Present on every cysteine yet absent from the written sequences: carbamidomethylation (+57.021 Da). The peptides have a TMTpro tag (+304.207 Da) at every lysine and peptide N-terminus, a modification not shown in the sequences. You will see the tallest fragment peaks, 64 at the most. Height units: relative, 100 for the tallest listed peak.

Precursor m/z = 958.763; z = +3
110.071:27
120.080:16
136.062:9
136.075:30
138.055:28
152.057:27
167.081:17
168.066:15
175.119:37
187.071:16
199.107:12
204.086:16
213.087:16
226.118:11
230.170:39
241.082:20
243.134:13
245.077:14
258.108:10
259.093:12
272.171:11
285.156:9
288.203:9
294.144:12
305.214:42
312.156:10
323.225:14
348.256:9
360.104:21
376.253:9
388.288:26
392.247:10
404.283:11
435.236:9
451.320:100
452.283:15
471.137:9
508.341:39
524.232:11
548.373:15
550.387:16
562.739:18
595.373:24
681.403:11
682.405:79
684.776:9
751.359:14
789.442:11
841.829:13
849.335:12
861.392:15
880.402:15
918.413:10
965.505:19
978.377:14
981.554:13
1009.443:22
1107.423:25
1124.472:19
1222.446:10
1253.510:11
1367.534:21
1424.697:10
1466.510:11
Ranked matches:
* FDS(+79.97)DEEDEDAENLEAVSSGK [0.99]
Theoretical neutral mass: 2873.2625 Da
Bond coverage: 11 of 19
From protein: Arginine/serine-rich protein PNISR (Pnisr, A2AJT4)
Residues: 288-307
Residues the ladder does not order: D2-D4, E8-D9, A10-L13, E14-V16
Annotated peaks: 120.080 (imm. F); 305.214 (intact tag); 360.104 (internal DED); 451.320 (y1); 452.283 (b1); 508.341 (y2); 595.373 (y3); 682.405 (y4); 751.359 (b4-H3PO4); 849.335 (b4); 880.402 (b5-H3PO4); 978.377 (b5); 981.554 (y7); 1009.443 (b6-H3PO4); 1107.423 (b6); 1124.472 (b7-H3PO4); 1222.446 (b7); 1253.510 (b8-H3PO4); 1466.510 (b9)

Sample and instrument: Derived from Mus musculus. Proteolysis was carried out with trypsin. Measured on Orbitrap Fusion Lumos.